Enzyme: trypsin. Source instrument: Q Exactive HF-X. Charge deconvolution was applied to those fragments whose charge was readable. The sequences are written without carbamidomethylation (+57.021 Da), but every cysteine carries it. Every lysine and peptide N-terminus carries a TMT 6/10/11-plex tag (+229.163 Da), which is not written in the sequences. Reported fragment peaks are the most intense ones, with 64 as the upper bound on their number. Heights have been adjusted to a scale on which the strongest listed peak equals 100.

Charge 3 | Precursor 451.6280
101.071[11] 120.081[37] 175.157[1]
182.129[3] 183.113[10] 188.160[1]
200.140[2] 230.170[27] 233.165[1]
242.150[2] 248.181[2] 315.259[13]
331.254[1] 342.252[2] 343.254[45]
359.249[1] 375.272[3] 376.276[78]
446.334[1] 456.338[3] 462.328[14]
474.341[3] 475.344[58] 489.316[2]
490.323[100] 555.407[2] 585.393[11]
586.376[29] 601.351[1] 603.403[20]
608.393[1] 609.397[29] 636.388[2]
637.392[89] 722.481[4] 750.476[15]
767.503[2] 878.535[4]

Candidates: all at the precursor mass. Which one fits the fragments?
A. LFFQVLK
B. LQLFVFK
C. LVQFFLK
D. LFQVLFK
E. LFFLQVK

Candidate E. The number of matched b and y ions is 4 for A, 2 for B, 2 for C, 3 for D and 8 for E.

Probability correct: 99%
Peak identities: 490.32 b2+, 637.39 b3+, 376.28 y1+, 475.34 y2+, 343.25 b1+, 120.08 F immonium, 609.40 a3+, 586.38 y3-NH3+, 230.17 cleaved tag, 603.40 y3+, 750.48 b4+, 462.33 a2+, 315.26 a1+, 101.07 Q immonium, 585.39 y3-H2O+, 722.48 a4+, 878.54 b5+, 242.15 int. LQ, 359.25 y1-NH3+